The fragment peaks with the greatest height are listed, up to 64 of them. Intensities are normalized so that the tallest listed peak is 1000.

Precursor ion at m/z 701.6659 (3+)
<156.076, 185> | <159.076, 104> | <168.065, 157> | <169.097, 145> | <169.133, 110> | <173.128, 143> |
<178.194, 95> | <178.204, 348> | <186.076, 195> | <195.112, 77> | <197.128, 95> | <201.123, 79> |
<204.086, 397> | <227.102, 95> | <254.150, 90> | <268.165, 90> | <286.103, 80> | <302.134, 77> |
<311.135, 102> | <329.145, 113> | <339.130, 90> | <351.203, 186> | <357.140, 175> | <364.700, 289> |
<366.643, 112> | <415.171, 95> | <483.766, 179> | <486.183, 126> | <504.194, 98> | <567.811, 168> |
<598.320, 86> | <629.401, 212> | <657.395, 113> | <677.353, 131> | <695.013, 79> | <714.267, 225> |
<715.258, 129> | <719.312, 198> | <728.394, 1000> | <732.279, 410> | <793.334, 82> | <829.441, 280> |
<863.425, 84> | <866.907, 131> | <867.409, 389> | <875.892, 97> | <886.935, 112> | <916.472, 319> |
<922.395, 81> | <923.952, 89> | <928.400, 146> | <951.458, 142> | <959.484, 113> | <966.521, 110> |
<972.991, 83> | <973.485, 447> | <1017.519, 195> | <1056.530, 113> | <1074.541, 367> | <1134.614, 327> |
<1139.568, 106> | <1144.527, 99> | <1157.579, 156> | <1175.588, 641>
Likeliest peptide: ESSAENNPVTGTSTPEGNALK, probability 0.90
Precursor error: -0.2 ppm; Intensity explained: 48%; Protein match: Tocopherol cyclase (LOC112284896, A0A2K1K9S0); Organism: Physcomitrium patens; Neutral mass: 2101.976 Da; Residues whose order the peaks leave open: E1-E5, P8-V9, P15-K21
Marked peaks: 159.076 int. SA, 169.133 int. PV-CO, 173.128 int. VT-CO, 197.128 int. PV, 201.123 int. VT, 227.102 int. PE, 286.103 b3-H2O, 357.140 b4-H2O, 364.700 y7^2, 486.183 b5-H2O, 504.194 b5, 677.353 y14-H2O^2, 714.267 b7-H2O, 715.258 b7-NH3, 728.394 y7, 732.279 b7, 829.441 y8, 916.472 y9, 928.400 b9, 1017.519 y10, 1056.530 y11-H2O, 1074.541 y11, 1157.579 y12-H2O, 1175.588 y12

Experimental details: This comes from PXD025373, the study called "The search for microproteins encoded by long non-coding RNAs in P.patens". The sample derives from Physcomitrium patens. Endogenous peptide extraction as described previously; LC-MS/MS on a Q Exactive HF. Recorded for this sample: material: gametophore; extract: endogenous peptides. The peptides went into the measurement without being digested by a protease. Acquired on Q Exactive HF with HCD.